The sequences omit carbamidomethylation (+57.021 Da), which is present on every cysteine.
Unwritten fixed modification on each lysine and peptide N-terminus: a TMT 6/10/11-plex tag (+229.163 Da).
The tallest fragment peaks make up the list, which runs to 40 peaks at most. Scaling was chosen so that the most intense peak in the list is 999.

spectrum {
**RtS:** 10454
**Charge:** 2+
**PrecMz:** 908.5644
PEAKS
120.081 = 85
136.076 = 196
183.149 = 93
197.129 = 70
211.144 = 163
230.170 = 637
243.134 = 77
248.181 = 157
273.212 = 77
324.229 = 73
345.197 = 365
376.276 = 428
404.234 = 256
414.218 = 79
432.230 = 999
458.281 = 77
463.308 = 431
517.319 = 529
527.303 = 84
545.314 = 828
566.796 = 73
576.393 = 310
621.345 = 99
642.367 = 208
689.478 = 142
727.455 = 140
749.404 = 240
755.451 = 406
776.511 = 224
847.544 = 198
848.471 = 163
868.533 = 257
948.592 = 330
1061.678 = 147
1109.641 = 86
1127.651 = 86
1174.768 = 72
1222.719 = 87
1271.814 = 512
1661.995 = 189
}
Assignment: DSLPLITASILSK [confident]
Backbone bonds with an ion: 12 of 12; Organism: Homo sapiens; Residues the ladder does not order: none
Assignments: 183.149: internal-LP-CO, 211.144: internal-LP, 230.170: whole tag, 324.229: internal-LPL, 345.197: b1, 376.276: y1, 404.234: a2, 414.218: b2-H2O, 432.230: b2, 463.308: y2, 517.319: a3, 527.303: b3-H2O, 545.314: b3, 576.393: y3, 642.367: b4, 689.478: y4, 727.455: a5, 755.451: b5, 776.511: y5, 847.544: y6, 868.533: b6, 948.592: y7, 1061.678: y8, 1109.641: b9-H2O, 1127.651: b9, 1174.768: y9, 1222.719: b10-H2O, 1271.814: y10

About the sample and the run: The sample derives from Homo sapiens. The peptides come from proteins digested with trypsin. MS/MS on Q Exactive, fragmentation by HCD.